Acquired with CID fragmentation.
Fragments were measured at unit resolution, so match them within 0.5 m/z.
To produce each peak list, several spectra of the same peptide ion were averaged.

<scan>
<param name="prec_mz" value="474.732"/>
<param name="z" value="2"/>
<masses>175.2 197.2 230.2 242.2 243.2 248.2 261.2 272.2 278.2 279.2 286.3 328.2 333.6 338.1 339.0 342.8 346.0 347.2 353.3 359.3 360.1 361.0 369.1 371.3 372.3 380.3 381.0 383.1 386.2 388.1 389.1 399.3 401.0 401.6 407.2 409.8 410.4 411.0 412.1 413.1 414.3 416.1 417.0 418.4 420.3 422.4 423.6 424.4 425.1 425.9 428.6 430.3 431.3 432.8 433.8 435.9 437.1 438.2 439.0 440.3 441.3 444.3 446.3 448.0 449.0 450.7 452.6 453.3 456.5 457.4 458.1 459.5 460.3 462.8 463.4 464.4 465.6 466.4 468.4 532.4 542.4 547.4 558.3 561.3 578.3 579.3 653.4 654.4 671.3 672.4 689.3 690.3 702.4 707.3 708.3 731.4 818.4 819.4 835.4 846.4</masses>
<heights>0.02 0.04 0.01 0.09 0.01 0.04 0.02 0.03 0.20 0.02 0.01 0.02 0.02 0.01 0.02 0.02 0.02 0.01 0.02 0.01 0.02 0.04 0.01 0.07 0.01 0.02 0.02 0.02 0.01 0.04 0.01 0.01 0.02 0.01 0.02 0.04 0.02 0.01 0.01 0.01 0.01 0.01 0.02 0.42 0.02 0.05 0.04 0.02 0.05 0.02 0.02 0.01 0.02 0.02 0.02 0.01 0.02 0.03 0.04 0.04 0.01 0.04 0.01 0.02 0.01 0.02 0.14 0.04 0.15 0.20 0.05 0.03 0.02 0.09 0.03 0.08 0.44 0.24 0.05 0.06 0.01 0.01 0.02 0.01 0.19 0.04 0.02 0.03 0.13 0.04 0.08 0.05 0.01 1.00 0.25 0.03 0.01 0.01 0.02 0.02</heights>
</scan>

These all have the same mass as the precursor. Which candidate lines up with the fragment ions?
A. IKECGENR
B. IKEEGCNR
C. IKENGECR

Final answer: C, IKENGECR. Totals of matched b and y ions: 8 for A, 10 for B and 13 for C.

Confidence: 99%
Peak labels:
* 175.2 = y1
* 242.2 = b2
* 278.2 = y2
* 371.3 = b3
* 372.3 = b3 isotope
* 407.2 = y3
* 418.4 = y7^2
* 457.4 = a4
* 465.6 = p-H2O^2
* 468.4 = b4-NH3
* 578.3 = y5
* 579.3 = y5 isotope
* 654.4 = b6-NH3
* 671.3 = b6
* 672.4 = b6 isotope
* 689.3 = y6-H2O
* 707.3 = y6
* 708.3 = y6 isotope